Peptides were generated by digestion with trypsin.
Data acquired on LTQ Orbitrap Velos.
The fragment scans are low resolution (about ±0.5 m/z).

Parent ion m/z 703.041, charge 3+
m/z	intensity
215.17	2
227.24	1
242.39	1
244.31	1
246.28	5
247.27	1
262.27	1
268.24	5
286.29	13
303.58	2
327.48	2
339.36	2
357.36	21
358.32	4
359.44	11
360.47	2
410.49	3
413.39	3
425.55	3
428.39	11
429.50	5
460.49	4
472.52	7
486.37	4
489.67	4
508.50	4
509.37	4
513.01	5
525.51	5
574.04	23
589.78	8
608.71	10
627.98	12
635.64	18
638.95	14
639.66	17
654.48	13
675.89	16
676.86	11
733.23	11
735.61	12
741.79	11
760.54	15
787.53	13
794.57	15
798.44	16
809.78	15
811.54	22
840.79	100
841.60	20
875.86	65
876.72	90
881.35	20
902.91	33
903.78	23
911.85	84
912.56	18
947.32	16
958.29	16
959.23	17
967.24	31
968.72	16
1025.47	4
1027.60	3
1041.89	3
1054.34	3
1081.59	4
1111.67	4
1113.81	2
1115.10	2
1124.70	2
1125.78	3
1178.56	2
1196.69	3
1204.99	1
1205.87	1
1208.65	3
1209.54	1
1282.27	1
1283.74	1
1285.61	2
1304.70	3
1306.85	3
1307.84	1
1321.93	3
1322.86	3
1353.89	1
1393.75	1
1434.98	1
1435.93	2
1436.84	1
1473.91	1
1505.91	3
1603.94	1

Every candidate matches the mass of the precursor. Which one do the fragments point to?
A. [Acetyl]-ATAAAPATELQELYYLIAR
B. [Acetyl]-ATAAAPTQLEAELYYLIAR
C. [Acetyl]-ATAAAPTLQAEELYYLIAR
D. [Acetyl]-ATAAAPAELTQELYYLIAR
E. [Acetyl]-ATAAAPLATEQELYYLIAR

Candidate B. Matched b and y ions stand at 15 for A, 18 for B, 16 for C, 15 for D and 16 for E.

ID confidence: very strong, 99%
Ion assignments:
ion	m/z
b2+	215.17
y2+	246.28
b3-H2O+	268.24
b3+	286.29
b4-H2O+	339.36
b4+	357.36
b4+ M+1	358.32
y3+	359.44
y3+ M+1	360.47
b5-H2O+	410.49
b9-H2O++	425.55
b5+	428.39
y4+	472.52
y5+	635.64
y12++	741.79
y6+	798.44
b15-H2O++	809.78
y14++	840.79
y16-H2O++	902.91
y7+ or y16++	911.85
y17++	947.32
b18-H2O++	958.29
b18++	967.24
y9+	1111.67
b12+	1196.69
y11+	1353.89